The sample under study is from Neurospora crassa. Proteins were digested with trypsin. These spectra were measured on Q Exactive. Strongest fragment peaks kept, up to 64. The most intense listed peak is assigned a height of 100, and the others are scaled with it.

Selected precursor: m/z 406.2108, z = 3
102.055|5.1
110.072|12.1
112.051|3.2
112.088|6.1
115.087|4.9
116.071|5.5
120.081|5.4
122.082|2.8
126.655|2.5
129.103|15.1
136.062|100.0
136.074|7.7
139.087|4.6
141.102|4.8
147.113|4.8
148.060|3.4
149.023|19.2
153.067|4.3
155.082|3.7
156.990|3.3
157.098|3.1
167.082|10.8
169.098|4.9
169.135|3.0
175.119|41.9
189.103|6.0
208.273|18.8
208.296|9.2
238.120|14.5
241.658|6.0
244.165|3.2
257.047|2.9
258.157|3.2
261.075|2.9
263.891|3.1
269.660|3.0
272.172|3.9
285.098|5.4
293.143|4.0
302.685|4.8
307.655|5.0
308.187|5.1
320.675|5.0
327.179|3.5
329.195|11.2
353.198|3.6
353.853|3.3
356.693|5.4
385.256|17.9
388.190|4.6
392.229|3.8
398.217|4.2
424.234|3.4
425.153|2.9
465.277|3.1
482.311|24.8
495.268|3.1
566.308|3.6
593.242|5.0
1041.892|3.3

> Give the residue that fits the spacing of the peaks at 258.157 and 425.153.
Between the peaks lies a gap of 166.996, matching serine (S) with phosphorylation, for which the residue mass is 166.998.

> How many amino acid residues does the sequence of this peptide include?
Residues: 11.

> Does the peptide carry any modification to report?
Yes, this peptide has phosphorylation on S3.

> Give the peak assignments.
112.088 Imm-R-NH3
175.119 y1+
241.658 y4++
258.157 b2+
327.179 b3-H3PO4+
385.256 y3+
424.234 b4-H3PO4+
425.153 b3+
465.277 y4-NH3+
482.311 y4+
495.268 b5-H3PO4+
566.308 b6-H3PO4+
593.242 b5+

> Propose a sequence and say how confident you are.
TRS[Phospho]PAAAPPIR
Reliability: 98%

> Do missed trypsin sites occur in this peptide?
Total missed: 1 (after R2).

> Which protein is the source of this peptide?
Pre-mRNA-splicing factor cwc22 (msp-1, Q7RX84), residues 824 to 834.

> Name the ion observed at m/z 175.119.
For m/z 175.119, the assignment is y1+: the last residue (R), charge 1+.